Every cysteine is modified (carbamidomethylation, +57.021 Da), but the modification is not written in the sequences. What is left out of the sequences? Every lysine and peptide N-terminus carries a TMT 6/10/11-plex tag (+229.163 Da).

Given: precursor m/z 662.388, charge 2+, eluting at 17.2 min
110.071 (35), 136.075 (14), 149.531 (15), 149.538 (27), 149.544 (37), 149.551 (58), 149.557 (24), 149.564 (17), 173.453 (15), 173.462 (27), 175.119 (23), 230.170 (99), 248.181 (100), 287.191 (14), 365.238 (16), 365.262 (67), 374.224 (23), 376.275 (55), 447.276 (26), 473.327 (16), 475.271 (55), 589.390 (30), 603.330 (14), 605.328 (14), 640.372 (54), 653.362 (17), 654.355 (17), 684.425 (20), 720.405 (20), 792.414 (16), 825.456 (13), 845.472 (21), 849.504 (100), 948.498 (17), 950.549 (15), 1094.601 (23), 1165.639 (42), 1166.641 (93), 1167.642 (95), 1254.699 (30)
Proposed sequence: GSTPYGGVK
Confidence in the match: 0.99
PTMs: only the fixed ones; Elemental formula: C54[13C]8H100N12[15N]2O17; Calculated monoisotopic mass: 1322.7600 Da; Share of listed intensity explained: 33%; From protein: Acetyl-CoA acetyltransferase, mitochondrial (ACAT1, P24752); Protein positions: 166-174; Observed mass: 1322.761 Da; Stretches of unproven order: P4-Y5, G7-V8
Labelled peaks: 376.28 = y1, 589.39 = y4, 849.50 = y6, 950.55 = y7, 287.19 = b1, 374.22 = b2, 475.27 = b3, 792.41 = b6, 948.50 = b8, 447.28 = a3, 136.08 = immonium Y, 230.17 = cleaved tag

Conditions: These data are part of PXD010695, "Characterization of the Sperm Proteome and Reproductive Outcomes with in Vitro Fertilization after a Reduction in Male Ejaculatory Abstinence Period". The sample originates from Homo sapiens. Sample conditions: material: sperm from semen; clinical group: normal. Digestion was done with trypsin. Acquisition: HCD on Orbitrap Fusion.